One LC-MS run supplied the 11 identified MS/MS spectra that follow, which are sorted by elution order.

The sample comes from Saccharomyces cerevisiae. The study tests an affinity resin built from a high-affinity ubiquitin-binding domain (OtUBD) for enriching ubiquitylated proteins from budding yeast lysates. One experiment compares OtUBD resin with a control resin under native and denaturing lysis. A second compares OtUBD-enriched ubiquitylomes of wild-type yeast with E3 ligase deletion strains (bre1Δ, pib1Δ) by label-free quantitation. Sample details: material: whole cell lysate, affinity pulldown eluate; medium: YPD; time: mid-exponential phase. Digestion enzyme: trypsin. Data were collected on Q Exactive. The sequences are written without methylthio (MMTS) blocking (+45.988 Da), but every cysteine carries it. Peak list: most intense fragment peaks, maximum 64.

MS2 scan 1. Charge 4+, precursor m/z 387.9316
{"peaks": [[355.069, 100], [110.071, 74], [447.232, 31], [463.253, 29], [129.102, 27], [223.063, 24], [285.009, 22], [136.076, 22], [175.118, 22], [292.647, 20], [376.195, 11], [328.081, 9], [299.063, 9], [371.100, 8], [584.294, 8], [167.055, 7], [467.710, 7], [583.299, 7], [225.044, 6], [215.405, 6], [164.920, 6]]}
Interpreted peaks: y1 175.118, y3 376.195, y4 447.232, y5 584.294, y5 2+ 292.647, imm H 110.071, imm Y 136.076
Best match: LHHNQDGYHASNR - very likely
Species: Saccharomyces cerevisiae; Observed mass: 1547.697 Da; Residues the ladder does not order: L1-Y8, S11-N12

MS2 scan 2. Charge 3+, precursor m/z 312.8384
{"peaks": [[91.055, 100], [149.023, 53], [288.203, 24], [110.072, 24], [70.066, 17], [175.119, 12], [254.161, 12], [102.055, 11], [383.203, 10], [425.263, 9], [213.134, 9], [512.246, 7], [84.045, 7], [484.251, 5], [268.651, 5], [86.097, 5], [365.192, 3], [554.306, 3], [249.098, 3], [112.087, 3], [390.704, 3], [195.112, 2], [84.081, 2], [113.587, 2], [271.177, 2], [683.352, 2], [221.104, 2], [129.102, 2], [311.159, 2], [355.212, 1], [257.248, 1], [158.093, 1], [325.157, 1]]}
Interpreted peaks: y1 175.119, y2 288.203, y3 425.263, y3 2+ 213.134, y4 554.306, y5 683.352, y6 2+ 390.704, b2 254.161, b3 383.203, b4 512.246, b5 2+ 325.157, y1-NH3 158.093, y2-NH3 271.177, y4-H2O 2+ 268.651, b3-H2O 365.192, a3 355.212, a4 484.251, imm P 70.066, imm E-H2O 84.045, imm L/I 86.097, imm E 102.055, imm H 110.072, imm R-NH3 112.087
Best match: RPEEHLR - near certain
Species: Saccharomyces cerevisiae; Observed mass: 935.493 Da; Residues the ladder does not order: none

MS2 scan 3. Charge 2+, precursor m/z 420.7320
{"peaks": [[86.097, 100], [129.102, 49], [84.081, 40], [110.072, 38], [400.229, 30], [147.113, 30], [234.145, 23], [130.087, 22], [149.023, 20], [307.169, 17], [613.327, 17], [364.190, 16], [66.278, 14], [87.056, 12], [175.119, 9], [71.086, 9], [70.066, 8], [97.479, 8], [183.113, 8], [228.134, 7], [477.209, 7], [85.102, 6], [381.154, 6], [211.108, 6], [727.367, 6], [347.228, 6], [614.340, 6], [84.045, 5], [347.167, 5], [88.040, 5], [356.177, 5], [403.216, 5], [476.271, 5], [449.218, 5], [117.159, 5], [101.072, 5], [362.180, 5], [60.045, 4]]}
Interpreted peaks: y1 147.113, y2 234.145, y3 347.228, y4 476.271, y5 613.327, y5 2+ 307.169, y6 727.367, y6 2+ 364.190, b2 228.134, y1-H2O 129.102, y1-NH3 130.087, b2-NH3 211.108, b4-NH3 477.209, internal-NHE 381.154, imm S 60.045, imm E-H2O 84.045, imm K-NH3 84.081, imm L/I 86.097, imm N 87.056, imm H 110.072
Best match: LNHELSK - near certain
Species: Saccharomyces cerevisiae; Observed mass: 839.449 Da; Residues the ladder does not order: none

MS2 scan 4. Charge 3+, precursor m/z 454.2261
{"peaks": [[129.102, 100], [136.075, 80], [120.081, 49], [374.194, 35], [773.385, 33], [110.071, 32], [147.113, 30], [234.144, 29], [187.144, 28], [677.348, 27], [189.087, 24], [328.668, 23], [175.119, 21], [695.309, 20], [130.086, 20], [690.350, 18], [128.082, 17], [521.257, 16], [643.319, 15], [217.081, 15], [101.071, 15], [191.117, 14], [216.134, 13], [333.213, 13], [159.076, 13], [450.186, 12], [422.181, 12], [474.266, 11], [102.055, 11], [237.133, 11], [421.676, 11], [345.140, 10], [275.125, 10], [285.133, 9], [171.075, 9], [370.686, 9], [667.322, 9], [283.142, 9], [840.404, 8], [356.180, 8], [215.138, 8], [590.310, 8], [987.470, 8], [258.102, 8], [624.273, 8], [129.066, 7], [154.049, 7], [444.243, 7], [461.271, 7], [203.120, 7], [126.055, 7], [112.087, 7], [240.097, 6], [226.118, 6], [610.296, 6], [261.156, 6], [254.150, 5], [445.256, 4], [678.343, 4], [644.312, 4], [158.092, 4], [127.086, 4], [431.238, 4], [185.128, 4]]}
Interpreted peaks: y1 147.113, y2 234.144, y3 333.213, y4 461.271, y5 590.310, y6 677.348, y7 840.404, y8 987.470, b2 237.133, b3 374.194, b4 521.257, y1-H2O 129.102, y1-NH3 130.086, y2-H2O 216.134, y4-NH3 444.243, b3-H2O 356.180, internal-SE-CO 189.087, internal-SE 217.081, internal-HH 275.125, internal-HF 285.133, internal-SEQ 345.140, imm Q 101.071, imm E 102.055, imm H 110.071, imm F 120.081, imm Y 136.075
Best match: VHHFYSEQVSK - near certain
Species: Saccharomyces cerevisiae; Observed mass: 1359.656 Da; Residues the ladder does not order: V1-H2

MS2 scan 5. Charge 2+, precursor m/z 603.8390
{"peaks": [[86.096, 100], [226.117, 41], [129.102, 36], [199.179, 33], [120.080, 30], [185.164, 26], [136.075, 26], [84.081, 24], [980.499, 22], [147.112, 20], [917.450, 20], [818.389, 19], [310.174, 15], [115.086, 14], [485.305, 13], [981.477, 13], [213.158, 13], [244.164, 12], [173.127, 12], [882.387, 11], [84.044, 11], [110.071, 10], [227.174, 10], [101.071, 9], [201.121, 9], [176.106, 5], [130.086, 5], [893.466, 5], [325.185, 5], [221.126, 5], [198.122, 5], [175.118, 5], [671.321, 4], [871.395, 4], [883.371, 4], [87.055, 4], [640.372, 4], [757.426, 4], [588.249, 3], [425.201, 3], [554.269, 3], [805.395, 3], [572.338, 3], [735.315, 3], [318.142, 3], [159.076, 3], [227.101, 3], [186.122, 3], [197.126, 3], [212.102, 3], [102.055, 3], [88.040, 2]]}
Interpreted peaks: y1 147.112, y4 485.305, y5 572.338, y8 893.466, y9 980.499, b2 227.174, y1-H2O 129.102, y1-NH3 130.086, a2 199.179, imm Q-NH3 84.044, imm K-NH3 84.081, imm L/I 86.096, imm Q 101.071, imm F 120.080
Best match: LLSSSFSPQLK - near certain
Species: Saccharomyces cerevisiae; Observed mass: 1205.663 Da; Residues the ladder does not order: S4-F6, P8-L10

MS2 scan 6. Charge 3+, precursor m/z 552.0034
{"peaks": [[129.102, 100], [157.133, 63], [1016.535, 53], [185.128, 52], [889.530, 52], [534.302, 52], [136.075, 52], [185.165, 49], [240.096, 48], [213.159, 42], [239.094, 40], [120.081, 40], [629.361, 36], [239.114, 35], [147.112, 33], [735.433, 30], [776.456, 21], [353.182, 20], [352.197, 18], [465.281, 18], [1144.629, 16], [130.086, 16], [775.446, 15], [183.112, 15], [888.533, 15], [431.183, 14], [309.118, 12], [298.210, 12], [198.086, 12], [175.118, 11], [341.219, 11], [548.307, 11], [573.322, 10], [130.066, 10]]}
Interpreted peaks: y1 147.112, y9 1016.535, y10 1144.629, y11 2+ 629.361, y13 2+ 735.433, b2 185.128, b3 298.210, y1-H2O 129.102, y1-NH3 130.086, a2 157.133, imm Y 136.075
Best match: LALVIKSGKYTLGYK - very likely
Species: Saccharomyces cerevisiae; Observed mass: 1652.988 Da; Residues the ladder does not order: L1-A2, S7-Y14

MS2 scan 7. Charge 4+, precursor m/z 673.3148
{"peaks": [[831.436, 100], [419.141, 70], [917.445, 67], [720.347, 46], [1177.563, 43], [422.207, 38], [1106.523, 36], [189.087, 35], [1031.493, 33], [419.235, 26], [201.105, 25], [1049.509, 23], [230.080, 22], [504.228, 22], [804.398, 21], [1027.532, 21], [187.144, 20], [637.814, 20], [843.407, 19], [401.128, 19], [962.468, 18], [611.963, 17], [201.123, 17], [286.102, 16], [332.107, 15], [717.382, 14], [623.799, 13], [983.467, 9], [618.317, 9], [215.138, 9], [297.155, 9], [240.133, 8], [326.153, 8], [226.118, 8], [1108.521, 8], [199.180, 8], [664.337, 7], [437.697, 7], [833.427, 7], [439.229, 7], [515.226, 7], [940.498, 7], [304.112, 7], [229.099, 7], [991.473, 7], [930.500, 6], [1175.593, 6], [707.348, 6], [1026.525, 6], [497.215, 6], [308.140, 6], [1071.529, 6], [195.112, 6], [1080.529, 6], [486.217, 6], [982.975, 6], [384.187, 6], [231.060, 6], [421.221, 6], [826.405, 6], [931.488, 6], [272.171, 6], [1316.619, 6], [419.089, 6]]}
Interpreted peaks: y6 843.407, y6 2+ 422.207, y8 1071.529, y13 2+ 804.398, y15 2+ 917.445, y15 3+ 611.963, y16 2+ 982.975, y17 2+ 1031.493, y18 3+ 720.347, b2 189.087, b3 304.112, b4 419.141, b3-H2O 286.102, b4-H2O 401.128, internal-PPM 326.153, internal-TDD 332.107
Best match: STDDIPPMPEGHQLTIDYYEGRR - very likely
Species: Saccharomyces cerevisiae; Observed mass: 2689.230 Da; Residues the ladder does not order: S1-T2, P9-E10, G11-T15, I16-D17, Y18-R23

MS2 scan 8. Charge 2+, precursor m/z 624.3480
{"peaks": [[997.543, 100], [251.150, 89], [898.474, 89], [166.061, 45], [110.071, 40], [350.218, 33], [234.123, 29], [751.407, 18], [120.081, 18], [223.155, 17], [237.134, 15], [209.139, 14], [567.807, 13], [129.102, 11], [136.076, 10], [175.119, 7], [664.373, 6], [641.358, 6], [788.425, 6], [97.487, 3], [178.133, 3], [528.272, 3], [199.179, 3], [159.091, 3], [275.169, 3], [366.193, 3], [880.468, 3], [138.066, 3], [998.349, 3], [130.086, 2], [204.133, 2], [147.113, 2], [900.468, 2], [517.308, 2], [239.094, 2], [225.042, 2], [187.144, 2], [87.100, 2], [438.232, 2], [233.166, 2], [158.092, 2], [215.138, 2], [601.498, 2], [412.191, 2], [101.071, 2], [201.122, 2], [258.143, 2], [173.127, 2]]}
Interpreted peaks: y1 175.119, y4 517.308, y5 664.373, y6 751.407, y7 898.474, y8 997.543, y9 2+ 567.807, b2 251.150, b3 350.218, b6 2+ 366.193, y1-NH3 158.092, y7-H2O 880.468, a2 223.155, internal-HV-CO 209.139, internal-HV 237.134, imm Q 101.071, imm H 110.071, imm F 120.081
Best match: IHVFSFLQTR - near certain
Species: Saccharomyces cerevisiae; Observed mass: 1246.681 Da; Residues the ladder does not order: L7-T9

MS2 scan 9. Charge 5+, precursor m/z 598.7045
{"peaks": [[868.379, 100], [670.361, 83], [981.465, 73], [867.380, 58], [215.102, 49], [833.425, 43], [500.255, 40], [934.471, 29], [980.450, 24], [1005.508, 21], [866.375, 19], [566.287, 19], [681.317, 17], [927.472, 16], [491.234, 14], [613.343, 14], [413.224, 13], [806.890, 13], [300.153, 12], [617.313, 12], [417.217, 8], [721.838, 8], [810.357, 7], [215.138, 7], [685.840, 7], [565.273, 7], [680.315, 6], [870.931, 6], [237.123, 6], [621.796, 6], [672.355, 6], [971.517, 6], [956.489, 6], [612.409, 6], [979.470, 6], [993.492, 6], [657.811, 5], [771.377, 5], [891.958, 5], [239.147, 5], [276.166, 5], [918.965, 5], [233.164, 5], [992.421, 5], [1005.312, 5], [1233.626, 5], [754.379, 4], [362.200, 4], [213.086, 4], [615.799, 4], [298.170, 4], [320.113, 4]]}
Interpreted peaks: y2 276.166, y3 413.224, y4 500.255, y5 613.343, y6 670.361, y7 833.425, y7 2+ 417.217, y8 934.471, y9 1005.508, b11 1233.626, b11 2+ 617.313, b12 2+ 685.840, b16 2+ 891.958, b17 2+ 927.472, y5-H2O 2+ 298.170, b17-NH3 2+ 918.965, internal-AEV 300.153
Best match: IKGVDRESYANHLAEVAMATYGLSHTR - very likely
Species: Saccharomyces cerevisiae; Observed mass: 2988.486 Da; Residues the ladder does not order: I1-N11, L13-V16, T26-R27

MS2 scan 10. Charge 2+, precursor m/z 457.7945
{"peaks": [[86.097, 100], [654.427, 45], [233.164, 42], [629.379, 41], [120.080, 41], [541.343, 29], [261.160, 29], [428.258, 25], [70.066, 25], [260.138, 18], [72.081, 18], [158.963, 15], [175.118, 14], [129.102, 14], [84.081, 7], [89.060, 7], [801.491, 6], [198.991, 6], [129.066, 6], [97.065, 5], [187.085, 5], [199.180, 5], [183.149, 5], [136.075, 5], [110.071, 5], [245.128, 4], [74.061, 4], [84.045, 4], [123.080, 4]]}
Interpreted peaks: y7 801.491, b4 428.258, b5 541.343, b6 654.427, y1-H2O 129.102, imm T 74.061, imm K-NH3 84.081, imm L/I 86.097
Best match: LGRTLINK - very likely
Species: Saccharomyces cerevisiae; Observed mass: 913.574 Da; Residues the ladder does not order: G2-T4, N7-K8

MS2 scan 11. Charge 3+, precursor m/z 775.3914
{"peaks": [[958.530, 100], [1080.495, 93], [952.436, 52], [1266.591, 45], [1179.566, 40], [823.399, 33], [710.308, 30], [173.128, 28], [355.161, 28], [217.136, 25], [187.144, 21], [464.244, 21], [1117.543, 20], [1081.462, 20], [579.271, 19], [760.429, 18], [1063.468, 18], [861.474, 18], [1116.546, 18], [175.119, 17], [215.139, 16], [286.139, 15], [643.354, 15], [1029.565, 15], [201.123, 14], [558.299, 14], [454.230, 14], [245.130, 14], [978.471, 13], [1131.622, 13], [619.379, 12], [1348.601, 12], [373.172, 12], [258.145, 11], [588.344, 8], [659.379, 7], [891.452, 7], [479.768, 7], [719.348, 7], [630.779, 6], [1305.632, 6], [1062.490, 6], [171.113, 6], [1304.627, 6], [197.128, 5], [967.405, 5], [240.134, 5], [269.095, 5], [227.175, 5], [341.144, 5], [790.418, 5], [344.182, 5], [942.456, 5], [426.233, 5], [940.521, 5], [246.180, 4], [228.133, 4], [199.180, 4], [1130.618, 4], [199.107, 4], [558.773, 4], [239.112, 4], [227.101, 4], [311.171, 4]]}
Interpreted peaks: y1 175.119, y5 588.344, y6 659.379, y7 760.429, y8 861.474, y9 958.530, y9 2+ 479.768, y10 1029.565, y11 1130.618, b2 245.130, b9 967.405, b10 1081.462, y9-H2O 940.521, b13-H2O 1348.601, a2 217.136
Best match: FPDAQSSSFNLTAPTTASNLVR - near certain
Species: Saccharomyces cerevisiae; Observed mass: 2323.152 Da; Residues the ladder does not order: F1-P2, D3-F9, S18-V21